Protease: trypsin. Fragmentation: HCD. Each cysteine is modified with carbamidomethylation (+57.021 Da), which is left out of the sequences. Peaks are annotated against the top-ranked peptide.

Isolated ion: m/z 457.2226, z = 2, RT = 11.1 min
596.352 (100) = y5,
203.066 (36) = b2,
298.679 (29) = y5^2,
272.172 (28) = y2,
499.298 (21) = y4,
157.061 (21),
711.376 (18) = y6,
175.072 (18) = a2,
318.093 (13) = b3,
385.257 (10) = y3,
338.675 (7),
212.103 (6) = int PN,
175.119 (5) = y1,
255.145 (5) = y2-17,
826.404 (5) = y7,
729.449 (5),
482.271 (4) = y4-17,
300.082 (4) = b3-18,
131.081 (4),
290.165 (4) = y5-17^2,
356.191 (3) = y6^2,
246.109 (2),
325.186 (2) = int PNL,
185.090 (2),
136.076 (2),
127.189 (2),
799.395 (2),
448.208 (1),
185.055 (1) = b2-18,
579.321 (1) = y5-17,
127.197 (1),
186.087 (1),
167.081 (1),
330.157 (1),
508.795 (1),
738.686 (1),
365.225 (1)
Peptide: SDDPNLPR
How sure: very strong
Molecular formula: C37H60N12O15; Monoisotopic mass: 912.4301 Da; Explained intensity: 85%; Bonds covered: 7 of 7; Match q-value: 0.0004